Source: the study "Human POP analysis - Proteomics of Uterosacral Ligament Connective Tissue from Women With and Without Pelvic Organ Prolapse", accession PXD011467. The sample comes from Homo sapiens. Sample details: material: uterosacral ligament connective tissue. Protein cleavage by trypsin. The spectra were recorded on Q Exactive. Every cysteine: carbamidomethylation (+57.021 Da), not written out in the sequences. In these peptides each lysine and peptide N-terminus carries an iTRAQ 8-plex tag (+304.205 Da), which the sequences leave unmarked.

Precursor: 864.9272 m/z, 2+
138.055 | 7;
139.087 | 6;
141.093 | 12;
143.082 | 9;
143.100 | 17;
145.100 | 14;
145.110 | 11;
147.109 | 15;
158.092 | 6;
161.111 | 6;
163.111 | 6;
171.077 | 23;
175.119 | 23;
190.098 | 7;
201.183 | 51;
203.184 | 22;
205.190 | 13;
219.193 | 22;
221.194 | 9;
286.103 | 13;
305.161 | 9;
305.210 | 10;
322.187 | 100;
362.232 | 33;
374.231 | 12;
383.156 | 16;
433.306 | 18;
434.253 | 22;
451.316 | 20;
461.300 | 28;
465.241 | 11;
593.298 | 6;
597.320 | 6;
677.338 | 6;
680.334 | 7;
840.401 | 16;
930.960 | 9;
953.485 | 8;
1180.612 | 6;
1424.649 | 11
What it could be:
1. CQSLQEELDFR (99%)
Bond coverage: 5 of 10
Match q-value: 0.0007
Protein's organism: Homo sapiens
Neutral mass: 1727.840 Da
Fragment annotation: 158.092: y(1)-17, 175.119: y(1), 305.161: y(2)-17, 305.210: intact tag, 322.187: y(2), 465.241: b(1), 593.298: b(2), 680.334: b(3)